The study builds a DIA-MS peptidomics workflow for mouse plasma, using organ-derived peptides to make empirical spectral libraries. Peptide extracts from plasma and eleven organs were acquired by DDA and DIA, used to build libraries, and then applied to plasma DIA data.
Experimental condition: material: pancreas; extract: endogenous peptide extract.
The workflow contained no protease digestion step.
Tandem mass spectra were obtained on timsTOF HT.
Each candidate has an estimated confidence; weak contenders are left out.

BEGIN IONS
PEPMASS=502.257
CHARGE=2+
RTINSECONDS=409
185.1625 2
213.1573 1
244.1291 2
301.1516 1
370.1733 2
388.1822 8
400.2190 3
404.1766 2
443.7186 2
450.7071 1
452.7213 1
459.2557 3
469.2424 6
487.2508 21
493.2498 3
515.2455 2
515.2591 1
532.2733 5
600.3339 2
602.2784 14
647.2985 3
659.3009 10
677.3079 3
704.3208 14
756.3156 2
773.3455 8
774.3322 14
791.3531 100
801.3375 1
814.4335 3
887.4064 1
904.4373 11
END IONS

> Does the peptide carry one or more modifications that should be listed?
No reportable modification.

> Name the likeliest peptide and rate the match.
VISGDKVDGN
ID confidence: firm

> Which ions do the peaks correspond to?
185.1625 a2; 213.1573 b2; 244.1291 int(DK); 301.1516 int(GDK); 388.1822 int(SGDK); 400.2190 int(GDKV); 404.1766 y4; 443.7186 y9-H2O(2+); 452.7213 y9(2+); 493.2498 parent-H2O(2+); 515.2455 y5-NH3; 532.2733 y5; 600.3339 b6; 647.2985 y6; 704.3208 y7; 773.3455 y8-H2O; 774.3322 y8-NH3; 791.3531 y8; 814.4335 b8; 887.4064 y9-NH3; 904.4373 y9

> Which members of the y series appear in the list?
y4, y5, y6, y7, y8 and y9.

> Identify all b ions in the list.
b2, b6 and b8.

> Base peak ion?
m/z 791.3531 is y8: the last 8 residues (SGDKVDGN), charge 1+.

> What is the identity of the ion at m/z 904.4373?
m/z 904.4373 corresponds to y9, i.e. the last 9 residues (ISGDKVDGN), charge 1+.